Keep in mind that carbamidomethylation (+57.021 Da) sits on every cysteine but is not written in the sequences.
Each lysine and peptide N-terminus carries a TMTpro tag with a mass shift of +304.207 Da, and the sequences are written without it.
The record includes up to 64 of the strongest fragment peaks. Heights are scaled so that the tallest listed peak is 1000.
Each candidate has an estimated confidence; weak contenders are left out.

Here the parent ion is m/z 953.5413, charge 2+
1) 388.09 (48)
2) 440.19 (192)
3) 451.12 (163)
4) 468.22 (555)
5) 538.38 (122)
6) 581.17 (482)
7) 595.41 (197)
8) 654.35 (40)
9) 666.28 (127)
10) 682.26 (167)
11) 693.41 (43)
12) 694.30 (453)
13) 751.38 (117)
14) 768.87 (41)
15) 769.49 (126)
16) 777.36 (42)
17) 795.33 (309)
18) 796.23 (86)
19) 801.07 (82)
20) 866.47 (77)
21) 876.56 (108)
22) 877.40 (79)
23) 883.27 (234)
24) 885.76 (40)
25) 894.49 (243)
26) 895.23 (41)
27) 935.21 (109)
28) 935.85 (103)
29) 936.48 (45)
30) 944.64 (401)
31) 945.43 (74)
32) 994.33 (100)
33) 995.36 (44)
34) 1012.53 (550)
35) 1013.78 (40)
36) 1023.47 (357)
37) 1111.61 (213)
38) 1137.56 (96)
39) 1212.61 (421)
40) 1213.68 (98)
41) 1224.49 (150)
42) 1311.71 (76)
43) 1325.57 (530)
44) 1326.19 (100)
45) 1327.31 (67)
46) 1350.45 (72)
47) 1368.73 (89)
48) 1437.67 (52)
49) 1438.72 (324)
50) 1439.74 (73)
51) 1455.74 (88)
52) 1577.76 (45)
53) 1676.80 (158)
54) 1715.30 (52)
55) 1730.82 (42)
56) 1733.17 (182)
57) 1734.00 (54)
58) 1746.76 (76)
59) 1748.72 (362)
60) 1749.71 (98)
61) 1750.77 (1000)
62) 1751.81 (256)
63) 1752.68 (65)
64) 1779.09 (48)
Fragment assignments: {"451.12": "y1 +K", "538.38": "y2 +S", "595.41": "y3 +G", "682.26": "y4 +S", "769.49": "y5 +S", "883.27": "y6 +N", "1012.53": "y7 +E", "1111.61": "y8 +V", "1212.61": "y9 +T", "1325.57": "y10 +L", "1438.72": "y11 +I", "468.22": "b1 +Y", "581.17": "b2 +I", "694.30": "b3 +L", "795.33": "b4 +T", "894.49": "b5 +V", "1023.47": "b6 +E", "1137.56": "b7 +N", "1224.49": "b8 +S", "1311.71": "b9 +S", "1368.73": "b10 +G", "1455.74": "b11 +S", "751.38": "y5-H2O", "994.33": "y7-H2O", "654.35": "y10-H2O^2+", "777.36": "b4-H2O", "876.56": "b5-H2O", "1350.45": "b10-H2O", "1437.67": "b11-H2O", "440.19": "a1", "666.28": "a3", "944.64": "precursor-H2O^2+", "796.23": "b4 isotope", "1213.68": "y9 isotope", "1439.74": "y11 isotope"}
Leading candidate: YILTVENSSGSK, probability 0.99
Modified residues: only the fixed ones | Molecular formula: C72[13C]14H142N16[15N]4O27 | Error: -1.3 ppm | Matched intensity: 68% | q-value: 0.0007 | Taxon: Homo sapiens | Measured neutral mass: 1905.068 Da | Residues the ladder does not order: none

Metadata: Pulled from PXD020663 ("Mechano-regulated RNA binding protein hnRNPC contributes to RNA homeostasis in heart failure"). Material from Homo sapiens was analysed. Proteins were subjected to digestion with trypsin. Acquired on Orbitrap Fusion Lumos with CID. Fragment m/z values are accurate only to about 0.5.